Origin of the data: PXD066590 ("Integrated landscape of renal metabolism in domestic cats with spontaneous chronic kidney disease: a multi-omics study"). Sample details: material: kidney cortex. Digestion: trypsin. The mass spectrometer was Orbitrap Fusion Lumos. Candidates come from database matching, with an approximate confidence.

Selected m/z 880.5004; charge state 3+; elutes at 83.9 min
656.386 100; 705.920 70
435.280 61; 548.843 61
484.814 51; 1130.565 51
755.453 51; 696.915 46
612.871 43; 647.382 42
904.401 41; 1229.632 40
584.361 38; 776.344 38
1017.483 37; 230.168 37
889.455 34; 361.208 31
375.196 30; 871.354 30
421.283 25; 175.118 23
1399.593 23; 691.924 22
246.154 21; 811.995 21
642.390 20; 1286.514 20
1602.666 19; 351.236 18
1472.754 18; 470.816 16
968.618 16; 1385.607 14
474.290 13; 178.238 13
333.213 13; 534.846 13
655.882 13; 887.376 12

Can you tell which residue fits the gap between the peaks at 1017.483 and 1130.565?
That is a gap of 113.082, so it matches leucine or isoleucine (L/I) (residue mass 113.084).

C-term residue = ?
Arginine, R.

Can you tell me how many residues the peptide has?
21 residues in total.

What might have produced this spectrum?
[TMT6plex]-K[TMT6plex]NPAVQAGSVVLLQGGEETQR
Conf.: 0.99

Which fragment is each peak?
m/z 175.118: y1
m/z 230.168: cleaved tag
m/z 351.236: b2^2+
m/z 435.280: b4^2+
m/z 484.814: b5^2+
m/z 548.843: b6^2+
m/z 584.361: b7^2+
m/z 612.871: b8^2+
m/z 647.382: b9-H2O^2+
m/z 656.386: b9^2+
m/z 696.915: b10-H2O^2+
m/z 705.920: b10^2+
m/z 755.453: b11^2+
m/z 776.344: y7
m/z 811.995: b12^2+
m/z 887.376: y8-NH3
m/z 904.401: y8
m/z 968.618: b5
m/z 1017.483: y9
m/z 1130.565: y10
m/z 1229.632: y11
m/z 1472.754: y14
Probable second peptide in the scan: [TMT6plex]-MLTAQDMSYDEAR (2+, m/z 880.41): y2 246.154, y3 375.196, b2 474.290, y7 871.354, b6 889.455, y11 1286.514, b10 1385.607, y12 1399.593